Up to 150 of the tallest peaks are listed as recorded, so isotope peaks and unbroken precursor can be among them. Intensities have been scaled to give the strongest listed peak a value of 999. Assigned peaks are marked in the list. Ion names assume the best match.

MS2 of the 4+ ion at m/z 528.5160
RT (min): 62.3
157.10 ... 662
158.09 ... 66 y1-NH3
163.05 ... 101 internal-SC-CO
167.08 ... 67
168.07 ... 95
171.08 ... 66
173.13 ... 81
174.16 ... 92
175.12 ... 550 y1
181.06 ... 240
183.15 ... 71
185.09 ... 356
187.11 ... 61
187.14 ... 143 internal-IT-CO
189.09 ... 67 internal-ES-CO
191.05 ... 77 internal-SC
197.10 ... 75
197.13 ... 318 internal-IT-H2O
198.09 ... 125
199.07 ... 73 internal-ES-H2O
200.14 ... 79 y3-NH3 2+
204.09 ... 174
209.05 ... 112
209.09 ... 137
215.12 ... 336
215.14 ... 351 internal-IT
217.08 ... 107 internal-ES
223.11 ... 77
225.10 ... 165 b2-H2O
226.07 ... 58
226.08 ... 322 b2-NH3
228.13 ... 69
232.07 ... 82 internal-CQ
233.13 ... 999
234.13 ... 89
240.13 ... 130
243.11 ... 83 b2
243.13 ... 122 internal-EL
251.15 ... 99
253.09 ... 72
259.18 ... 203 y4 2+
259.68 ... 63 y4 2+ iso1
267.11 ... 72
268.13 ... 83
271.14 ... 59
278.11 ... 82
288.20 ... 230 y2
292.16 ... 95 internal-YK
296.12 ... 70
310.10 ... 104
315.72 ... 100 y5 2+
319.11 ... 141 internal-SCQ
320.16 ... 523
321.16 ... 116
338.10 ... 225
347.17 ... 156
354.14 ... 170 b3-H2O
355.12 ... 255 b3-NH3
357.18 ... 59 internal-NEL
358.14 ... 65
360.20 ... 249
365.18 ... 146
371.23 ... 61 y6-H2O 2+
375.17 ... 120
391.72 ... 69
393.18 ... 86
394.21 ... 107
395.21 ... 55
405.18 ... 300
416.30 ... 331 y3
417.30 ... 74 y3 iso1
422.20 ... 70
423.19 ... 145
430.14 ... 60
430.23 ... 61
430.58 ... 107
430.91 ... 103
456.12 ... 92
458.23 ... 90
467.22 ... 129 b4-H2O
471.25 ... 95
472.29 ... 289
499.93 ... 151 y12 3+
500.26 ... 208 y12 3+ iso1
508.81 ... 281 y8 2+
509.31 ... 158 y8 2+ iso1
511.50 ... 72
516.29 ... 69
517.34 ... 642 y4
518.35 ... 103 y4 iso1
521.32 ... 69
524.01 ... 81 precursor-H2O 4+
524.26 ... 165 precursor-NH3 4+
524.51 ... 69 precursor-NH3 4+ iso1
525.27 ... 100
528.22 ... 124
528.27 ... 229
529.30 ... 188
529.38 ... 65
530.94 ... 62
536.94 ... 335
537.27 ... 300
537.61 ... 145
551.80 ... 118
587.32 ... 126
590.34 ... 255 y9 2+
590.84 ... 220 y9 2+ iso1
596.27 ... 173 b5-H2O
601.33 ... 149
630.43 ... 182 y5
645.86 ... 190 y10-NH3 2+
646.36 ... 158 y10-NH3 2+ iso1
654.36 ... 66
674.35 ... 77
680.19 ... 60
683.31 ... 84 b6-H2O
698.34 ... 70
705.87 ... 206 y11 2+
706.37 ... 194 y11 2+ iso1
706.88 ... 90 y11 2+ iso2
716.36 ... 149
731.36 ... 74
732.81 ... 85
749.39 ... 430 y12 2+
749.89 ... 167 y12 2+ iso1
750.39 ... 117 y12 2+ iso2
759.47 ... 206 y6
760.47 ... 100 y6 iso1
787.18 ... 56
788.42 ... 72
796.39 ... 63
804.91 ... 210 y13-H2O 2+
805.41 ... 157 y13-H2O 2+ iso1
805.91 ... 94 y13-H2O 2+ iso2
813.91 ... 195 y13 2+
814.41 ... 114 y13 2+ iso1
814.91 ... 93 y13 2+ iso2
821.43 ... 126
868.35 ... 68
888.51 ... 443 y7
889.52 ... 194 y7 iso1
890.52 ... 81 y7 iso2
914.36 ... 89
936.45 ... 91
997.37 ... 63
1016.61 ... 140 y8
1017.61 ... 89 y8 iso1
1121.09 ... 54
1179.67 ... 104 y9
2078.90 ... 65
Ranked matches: {"QNELESCQYKEEITKLR": "99%"}
Calculated monoisotopic mass: 2110.0365 Da
Error: -0.7 ppm
Explained intensity: 49%
Precursor neutral mass: 2110.035 Da
Residues the ladder does not order: Q1-N2, E3-L4, C7-Q8

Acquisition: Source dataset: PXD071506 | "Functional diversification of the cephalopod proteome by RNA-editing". The study's record names Homo sapiens and Doryteuthis pealeii. The digest was prepared with trypsin. Acquired on Orbitrap Exploris 480 with HCD.